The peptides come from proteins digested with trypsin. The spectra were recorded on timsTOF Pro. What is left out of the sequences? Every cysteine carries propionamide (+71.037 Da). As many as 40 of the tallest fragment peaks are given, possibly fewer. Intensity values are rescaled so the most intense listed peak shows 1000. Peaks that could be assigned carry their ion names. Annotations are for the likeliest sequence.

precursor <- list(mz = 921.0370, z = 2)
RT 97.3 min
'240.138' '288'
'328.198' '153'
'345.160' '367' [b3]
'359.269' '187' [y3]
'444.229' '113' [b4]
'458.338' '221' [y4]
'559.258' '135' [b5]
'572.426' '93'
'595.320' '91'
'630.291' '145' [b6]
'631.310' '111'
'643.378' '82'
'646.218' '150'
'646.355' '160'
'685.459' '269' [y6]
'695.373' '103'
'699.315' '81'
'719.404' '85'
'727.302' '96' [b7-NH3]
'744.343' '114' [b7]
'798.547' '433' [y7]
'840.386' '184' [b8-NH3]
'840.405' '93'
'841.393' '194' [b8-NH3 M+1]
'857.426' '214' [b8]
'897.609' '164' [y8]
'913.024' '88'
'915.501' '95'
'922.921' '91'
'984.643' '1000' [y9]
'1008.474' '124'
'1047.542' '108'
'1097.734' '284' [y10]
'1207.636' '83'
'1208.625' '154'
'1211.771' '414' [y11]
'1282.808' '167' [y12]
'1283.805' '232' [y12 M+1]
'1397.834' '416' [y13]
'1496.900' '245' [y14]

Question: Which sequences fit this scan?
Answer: GCIVDANLSVLNLVIVK, 0.99

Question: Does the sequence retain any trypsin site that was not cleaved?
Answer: It has none.